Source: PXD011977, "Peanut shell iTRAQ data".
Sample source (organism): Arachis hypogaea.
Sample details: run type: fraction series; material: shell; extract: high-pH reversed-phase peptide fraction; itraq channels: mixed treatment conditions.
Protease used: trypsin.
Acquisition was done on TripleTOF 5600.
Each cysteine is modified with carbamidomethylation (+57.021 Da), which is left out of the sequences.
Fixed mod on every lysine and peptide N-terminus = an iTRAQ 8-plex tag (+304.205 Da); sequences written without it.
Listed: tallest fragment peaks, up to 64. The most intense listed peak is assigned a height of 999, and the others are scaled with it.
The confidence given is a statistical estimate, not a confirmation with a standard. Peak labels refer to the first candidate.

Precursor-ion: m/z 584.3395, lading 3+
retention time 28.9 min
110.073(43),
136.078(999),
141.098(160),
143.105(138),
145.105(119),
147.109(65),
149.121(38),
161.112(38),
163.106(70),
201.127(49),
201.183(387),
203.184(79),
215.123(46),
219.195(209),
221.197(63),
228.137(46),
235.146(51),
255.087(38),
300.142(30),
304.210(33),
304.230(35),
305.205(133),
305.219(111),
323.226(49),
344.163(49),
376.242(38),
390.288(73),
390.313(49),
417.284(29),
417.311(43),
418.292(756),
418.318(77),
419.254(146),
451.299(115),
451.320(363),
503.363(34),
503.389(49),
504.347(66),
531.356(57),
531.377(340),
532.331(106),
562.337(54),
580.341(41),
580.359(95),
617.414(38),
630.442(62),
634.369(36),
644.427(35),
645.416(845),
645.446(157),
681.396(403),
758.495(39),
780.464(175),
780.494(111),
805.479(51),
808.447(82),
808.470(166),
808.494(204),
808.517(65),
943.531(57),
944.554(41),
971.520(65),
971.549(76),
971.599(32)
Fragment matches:
- 451.320: y1 +K
- 580.359: y2 +E
- 681.396: y3 +T
- 780.464: y4 +V
- 943.531: y5 +Y
- 418.292: b1 +L
- 531.377: b2 +I
- 645.416: b3 +N
- 808.494: b4 +Y
- 971.549: b5 +Y
- 562.337: y2-H2O
- 503.389: a2
- 617.414: a3
- 136.078: immonium Y
Peptide candidates:
* LINYYVTEK [99%]
Elemental formula: C68[13C]14H131N17[15N]2O22; Monoisotopic mass: 1750.0126 Da; Mass error: -9.1 ppm; Explained intensity: 53%; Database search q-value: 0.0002; Neutral mass: 1749.997 Da; Stretches of unproven order: none